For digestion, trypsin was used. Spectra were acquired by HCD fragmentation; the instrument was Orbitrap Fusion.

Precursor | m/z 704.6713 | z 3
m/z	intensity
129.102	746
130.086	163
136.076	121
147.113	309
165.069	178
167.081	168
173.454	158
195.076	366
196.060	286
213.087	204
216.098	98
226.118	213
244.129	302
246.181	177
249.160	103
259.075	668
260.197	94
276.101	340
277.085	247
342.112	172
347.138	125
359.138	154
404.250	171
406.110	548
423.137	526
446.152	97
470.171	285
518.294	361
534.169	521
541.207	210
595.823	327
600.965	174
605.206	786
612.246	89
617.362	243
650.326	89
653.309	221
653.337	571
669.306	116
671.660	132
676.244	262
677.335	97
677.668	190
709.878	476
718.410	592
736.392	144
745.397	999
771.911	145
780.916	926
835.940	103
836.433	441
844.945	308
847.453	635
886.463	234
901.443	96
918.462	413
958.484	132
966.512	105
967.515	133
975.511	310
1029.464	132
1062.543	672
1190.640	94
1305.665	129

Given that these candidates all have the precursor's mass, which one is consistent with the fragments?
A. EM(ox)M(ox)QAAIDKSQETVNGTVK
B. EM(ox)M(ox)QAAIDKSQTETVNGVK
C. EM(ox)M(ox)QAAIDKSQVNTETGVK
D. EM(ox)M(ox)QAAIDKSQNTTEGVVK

Candidate A. Count the b and y ions that match: 19 for A, 16 for B, 16 for C and 15 for D.

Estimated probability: 0.99
Interpreted peaks:
* 129.102 = y1-H2O
* 130.086 = y1-NH3
* 147.113 = y1
* 213.087 = b2-CH4SO
* 216.098 = internal SQ
* 244.129 = internal DK
* 246.181 = y2
* 259.075 = b2-H2O
* 276.101 = internal M(ox)Q
* 277.085 = b2
* 347.138 = internal M(ox)QA
* 404.250 = y4
* 406.110 = b3-H2O
* 423.137 = internal M(ox)M(ox)Q
* 518.294 = y5
* 534.169 = b4-H2O
* 595.823 = y11^2
* 605.206 = b5-H2O
* 617.362 = y6
* 653.337 = y12^2
* 676.244 = b6-H2O
* 709.878 = y13^2
* 718.410 = y7
* 736.392 = y14-H2O^2
* 745.397 = y14^2
* 771.911 = y15-H2O^2
* 780.916 = y15^2
* 835.940 = y16-H2O^2
* 836.433 = y16-NH3^2
* 844.945 = y16^2
* 847.453 = y8
* 886.463 = y17-CH4SO^2
* 918.462 = y17^2
* 958.484 = y9-NH3
* 975.511 = y9
* 1062.543 = y10
* 1190.640 = y11
* 1305.665 = y12